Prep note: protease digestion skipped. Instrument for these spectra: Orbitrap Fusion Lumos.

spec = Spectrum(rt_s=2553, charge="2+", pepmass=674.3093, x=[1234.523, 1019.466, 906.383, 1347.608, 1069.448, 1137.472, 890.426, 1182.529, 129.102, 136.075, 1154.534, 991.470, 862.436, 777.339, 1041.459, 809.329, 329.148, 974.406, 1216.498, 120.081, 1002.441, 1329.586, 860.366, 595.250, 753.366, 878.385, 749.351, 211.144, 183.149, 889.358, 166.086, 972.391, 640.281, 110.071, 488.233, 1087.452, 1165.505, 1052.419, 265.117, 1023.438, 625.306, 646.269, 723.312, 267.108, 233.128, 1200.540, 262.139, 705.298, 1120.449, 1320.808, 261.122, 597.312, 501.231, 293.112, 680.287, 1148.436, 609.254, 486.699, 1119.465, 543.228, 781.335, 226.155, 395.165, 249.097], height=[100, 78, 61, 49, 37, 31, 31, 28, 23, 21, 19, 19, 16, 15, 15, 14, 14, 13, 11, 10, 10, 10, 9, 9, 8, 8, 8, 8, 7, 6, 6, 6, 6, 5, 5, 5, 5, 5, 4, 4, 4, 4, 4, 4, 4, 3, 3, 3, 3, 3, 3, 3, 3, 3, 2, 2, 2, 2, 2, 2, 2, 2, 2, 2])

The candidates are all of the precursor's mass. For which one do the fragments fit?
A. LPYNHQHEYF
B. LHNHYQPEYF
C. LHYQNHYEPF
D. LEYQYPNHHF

Answer: A
Matched b and y fragment ions: 14 for A, 6 for B, 3 for C and 3 for D.

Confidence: 99%
Explained peaks:
110.071	imm. H
120.081	imm. F
136.075	imm. Y
166.086	y1
183.149	a2
211.144	b2
233.128	internal PY-CO
249.097	internal HE-H2O
261.122	internal PY
265.117	internal EY-CO
267.108	internal HE
293.112	internal EY
329.148	y2
395.165	internal QHE
501.231	b8-H2O 2+
543.228	internal YNHQ
595.250	y4
597.312	a5
609.254	y9-NH3 2+
625.306	b5
640.281	internal PYNHQ
705.298	y5-H2O
723.312	y5
753.366	b6
777.339	internal PYNHQH
860.366	y6
890.426	b7
974.406	y7
991.470	a8
1002.441	b8-NH3
1019.466	b8
1119.465	y8-H2O
1120.449	y8-NH3
1137.472	y8
1154.534	a9
1165.505	b9-NH3
1182.529	b9
1234.523	y9
1347.608	p